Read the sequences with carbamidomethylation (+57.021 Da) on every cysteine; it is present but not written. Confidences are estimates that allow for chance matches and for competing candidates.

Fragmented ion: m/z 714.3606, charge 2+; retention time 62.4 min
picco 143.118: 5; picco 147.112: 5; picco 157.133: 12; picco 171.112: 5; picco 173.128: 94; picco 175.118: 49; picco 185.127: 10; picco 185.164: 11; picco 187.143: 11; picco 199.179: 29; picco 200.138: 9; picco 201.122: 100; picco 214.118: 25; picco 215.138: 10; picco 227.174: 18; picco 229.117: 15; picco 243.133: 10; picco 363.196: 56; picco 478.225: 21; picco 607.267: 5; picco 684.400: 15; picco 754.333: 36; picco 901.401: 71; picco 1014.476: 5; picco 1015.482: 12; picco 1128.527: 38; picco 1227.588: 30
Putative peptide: TVVNLFFEDSTR (prob. 99%)
Elemental formula: C64H98N16O21 | Theoretical neutral mass: 1426.7092 Da | Explained intensity: 75% | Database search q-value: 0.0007 | Observed mass: 1426.707 Da | Order not shown by the fragments: T1-V2, S10-T11
Peak assignments: 201.12 b2; 173.13 a2; 901.40 y7; 363.20 y3; 175.12 y1; 1128.53 y9; 754.33 y6; 1227.59 y10; 214.12 int VN; 478.23 y4; 1014.48 y8; 607.27 y5

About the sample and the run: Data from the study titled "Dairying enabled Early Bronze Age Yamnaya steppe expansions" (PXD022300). Ancient dental calculus from individuals of the western Eurasian steppe, from the Eneolithic to the Late Bronze Age, was analysed by shotgun palaeoproteomics. The aim was to detect dietary milk proteins and their animal source, and to test whether dairying began at the start of the Early Bronze Age. Each run is one individual's calculus extract. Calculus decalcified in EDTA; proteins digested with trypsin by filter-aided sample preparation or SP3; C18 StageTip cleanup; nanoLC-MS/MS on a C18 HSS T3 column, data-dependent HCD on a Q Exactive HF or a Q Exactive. Sample conditions: organism: Homo sapiens; material: dental calculus (ancient). Digestion was done with trypsin. For these measurements the instrument was Q Exactive HF.